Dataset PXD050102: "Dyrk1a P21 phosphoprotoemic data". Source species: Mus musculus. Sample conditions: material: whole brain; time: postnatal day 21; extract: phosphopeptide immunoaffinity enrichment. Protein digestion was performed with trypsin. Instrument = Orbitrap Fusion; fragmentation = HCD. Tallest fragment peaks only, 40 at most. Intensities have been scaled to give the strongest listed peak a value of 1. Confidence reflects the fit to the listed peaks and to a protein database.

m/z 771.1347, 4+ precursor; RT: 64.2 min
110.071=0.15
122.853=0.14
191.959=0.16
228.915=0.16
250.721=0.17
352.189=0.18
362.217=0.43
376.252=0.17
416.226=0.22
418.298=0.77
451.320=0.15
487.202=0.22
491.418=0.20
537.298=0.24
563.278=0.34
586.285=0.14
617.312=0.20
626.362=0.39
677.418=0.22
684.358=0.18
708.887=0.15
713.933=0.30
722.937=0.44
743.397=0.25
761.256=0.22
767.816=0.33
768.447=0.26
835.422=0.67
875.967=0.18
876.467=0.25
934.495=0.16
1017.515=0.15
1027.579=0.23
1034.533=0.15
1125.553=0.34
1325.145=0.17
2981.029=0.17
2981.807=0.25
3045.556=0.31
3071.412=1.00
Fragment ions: y4 416.23; y6 +PL 626.36; y8 +AA 768.45; y10 +HE 1034.53; y14²⁺ 708.89; y28²⁺ 1325.15; b1 +[TMTpro]-A 376.25; b8 835.42; b9 +V 934.50; y10-NH3 1017.52; y15-H3PO4²⁺ 743.40; y18-H3PO4²⁺ 875.97; imm. H 110.07; y18-H3PO4²⁺ 13C 876.47
Hits: {"[TMTpro]-AGSGSGGGVQNGPPAS[Phospho]PTLAHEAAPLPSGR": "90%"}
Modifications: a TMTpro tag on the N-terminus and phosphorylation on S16 | Chemical formula: C121[13C]7H207N38[15N]2O46P | Calculated mass: 3080.5001 Da | Precursor error: +3.1 ppm | Explained intensity: 31% | Bonds covered: 9 of 29 | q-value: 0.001 | From protein: MAP/microtubule affinity-regulating kinase 4 (Mark4, Q8CIP4) | Protein's organism: Mus musculus | Measured neutral mass: 3080.510 Da | Order not fixed by the main ion series: S3-G8, Q10-S16, P17-A20, H21-E22, P25-L26, P27-R30